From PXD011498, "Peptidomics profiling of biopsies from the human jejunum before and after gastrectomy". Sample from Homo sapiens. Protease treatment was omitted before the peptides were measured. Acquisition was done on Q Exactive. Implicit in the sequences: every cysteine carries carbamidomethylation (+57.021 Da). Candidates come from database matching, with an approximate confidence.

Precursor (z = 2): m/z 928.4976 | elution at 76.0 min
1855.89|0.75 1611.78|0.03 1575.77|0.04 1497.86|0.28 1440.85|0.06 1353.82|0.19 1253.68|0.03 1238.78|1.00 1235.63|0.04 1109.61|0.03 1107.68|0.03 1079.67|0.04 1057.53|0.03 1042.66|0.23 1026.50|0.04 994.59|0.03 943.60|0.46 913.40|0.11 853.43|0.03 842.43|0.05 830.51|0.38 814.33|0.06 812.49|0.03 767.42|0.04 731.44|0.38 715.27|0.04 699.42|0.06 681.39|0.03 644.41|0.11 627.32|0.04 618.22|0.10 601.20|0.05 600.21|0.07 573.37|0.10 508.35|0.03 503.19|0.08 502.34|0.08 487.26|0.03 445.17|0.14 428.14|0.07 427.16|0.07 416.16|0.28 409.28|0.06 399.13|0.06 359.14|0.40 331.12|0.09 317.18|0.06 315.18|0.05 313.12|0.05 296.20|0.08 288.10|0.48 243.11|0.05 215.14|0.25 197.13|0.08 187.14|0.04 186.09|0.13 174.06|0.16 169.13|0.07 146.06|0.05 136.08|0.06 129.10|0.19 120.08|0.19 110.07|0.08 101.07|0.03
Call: [Acetyl]-MNAGSDPVVIVSAARTII
Match probability: 0.99
Modified residues: acetylation on the N-terminus
Molecular formula: C80H138N22O26S
Theoretical neutral mass: 1854.9873 Da
Error: -3.6 ppm
Intensity explained: 71%
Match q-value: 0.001
Source protein: Acetyl-CoA acetyltransferase, cytosolic (ACAT2, Q9BWD1)
Residues: 1-18
Residues the ladder does not order: R15-I18
Peak annotations: 1238.78 (y12) | 288.10 (b2) | 943.60 (y9) | 359.14 (b3) | 830.51 (y8) | 731.44 (y7) | 416.16 (b4) | 1497.86 (y15) | 215.14 (internal TI) | 1042.66 (y10) | 1353.82 (y13) | 174.06 (b1) | 186.09 (internal NA) | 913.40 (b9) | 644.41 (y6) | 573.37 (y5) | 618.22 (b6) | 503.19 (b5) | 296.20 (internal PVV) | 197.13 (internal PV) | 502.34 (y4) | 600.21 (b6-H2O) | 169.13 (internal PV-CO) | 1440.85 (y14) | 814.33 (b8) | 399.13 (b4-NH3) | 409.28 (internal PVVI) | 601.20 (b6-NH3) | 146.06 (a1) | 243.11 (internal NAG) | 187.14 (internal TI-CO) | 1026.50 (b10) | 715.27 (b7) | 812.49 (y8-H2O) | 508.35 (internal PVVIV)